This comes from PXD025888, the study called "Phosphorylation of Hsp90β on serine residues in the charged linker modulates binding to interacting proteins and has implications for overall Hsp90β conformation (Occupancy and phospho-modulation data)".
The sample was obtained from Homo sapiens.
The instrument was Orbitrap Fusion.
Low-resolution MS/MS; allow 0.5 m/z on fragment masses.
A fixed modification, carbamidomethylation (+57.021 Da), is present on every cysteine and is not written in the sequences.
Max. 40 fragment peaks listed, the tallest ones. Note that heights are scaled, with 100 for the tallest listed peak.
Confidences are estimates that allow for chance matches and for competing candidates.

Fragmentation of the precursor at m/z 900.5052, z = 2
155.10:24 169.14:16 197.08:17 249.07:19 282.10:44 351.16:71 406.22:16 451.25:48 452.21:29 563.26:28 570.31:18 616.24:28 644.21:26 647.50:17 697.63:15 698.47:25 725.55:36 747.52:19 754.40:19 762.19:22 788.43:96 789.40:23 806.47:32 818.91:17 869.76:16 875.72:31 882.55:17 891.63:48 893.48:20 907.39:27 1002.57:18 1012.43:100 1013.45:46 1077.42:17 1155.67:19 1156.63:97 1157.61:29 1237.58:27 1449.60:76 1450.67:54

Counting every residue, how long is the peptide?
15 residues in total.

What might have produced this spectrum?
  YLETHPR[Label:13C(6)15N(4)]PPK[Label:13C(6)15N(2)]PDPVK[Label:13C(6)15N(2)] | 99%

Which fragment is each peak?
155.10: y1
351.16: y3
563.26: y5
893.48: y8
1156.63: y10
647.50: y11++
818.91: y14++
406.22: b3
644.21: b5
907.39: b7
1237.58: b10
1449.60: b12
725.55: b12++
249.07: a2
616.24: a5
891.63: p-H2O++
1157.61: y10 M+1
1450.67: b12 M+1